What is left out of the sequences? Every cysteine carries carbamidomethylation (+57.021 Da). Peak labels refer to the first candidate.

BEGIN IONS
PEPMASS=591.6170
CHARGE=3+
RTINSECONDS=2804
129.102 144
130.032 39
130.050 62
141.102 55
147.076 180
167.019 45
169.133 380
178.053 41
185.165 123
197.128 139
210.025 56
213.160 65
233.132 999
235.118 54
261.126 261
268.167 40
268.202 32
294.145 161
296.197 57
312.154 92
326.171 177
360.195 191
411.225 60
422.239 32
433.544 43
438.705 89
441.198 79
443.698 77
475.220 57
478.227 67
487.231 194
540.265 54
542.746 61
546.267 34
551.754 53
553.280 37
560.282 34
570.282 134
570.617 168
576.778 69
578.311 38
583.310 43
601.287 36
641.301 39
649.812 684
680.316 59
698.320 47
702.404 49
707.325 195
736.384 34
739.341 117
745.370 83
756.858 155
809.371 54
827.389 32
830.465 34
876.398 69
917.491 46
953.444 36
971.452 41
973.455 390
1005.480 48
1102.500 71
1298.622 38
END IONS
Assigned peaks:
y1 147.08
y2 294.15
y3 422.24
y4 553.28
y6 739.34
y7 876.40
y7++ 438.71
y8 973.46
y8++ 487.23
y9 1102.50
y9++ 551.75
y10++ 601.29
y11 1298.62
y11++ 649.81
y12++ 707.33
y13++ 756.86
b2 261.13
b3 360.20
b4 475.22
b10++ 546.27
y1-NH3 130.05
y8-H2O++ 478.23
y9-H2O++ 542.75
y11-NH3++ 641.30
y12-H2O++ 698.32
b2-CH4SO 197.13
b3-CH4SO 296.20
b4-CH4SO 411.23
b7-CH4SO 736.38
a2 233.13
p-CH4SO+++ 570.28
internal IV-CO 185.17
internal IV 213.16
internal PH 235.12
internal VDP 312.15
internal PVE 326.17
internal DPVE 441.20
internal PVEPH 560.28
internal PHGEMK 680.32
p-CH4SO+++ 13C 570.62
Likeliest peptide: M(+15.99)IVDPVEPHGEMKFQ, confident
PTMs: oxidation on M1
Elemental formula: C78H121N19O24S2
Precursor mass error: +1.0 ppm
Explained intensity: 78%
Protein match: Transcription intermediary factor 1-beta (TRIM28, Q13263)
Position in protein: 378-392
Organism: Homo sapiens
Observed mass: 1771.829 Da
Cleavage: one end was not made by the enzyme
Stretches of unproven order: M1-I2

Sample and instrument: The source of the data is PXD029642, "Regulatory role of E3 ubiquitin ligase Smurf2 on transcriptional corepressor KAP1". Sample species: Homo sapiens. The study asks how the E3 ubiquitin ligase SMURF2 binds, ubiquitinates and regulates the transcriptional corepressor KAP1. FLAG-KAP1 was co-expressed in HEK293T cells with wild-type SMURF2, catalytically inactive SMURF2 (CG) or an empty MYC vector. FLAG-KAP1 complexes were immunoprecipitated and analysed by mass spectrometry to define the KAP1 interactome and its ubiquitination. Conditions of this sample: strain: HEK293T; material: cells; genotype: FLAG-KAP1 overexpression. The protease used was trypsin. Recorded with HCD fragmentation (instrument: Q Exactive).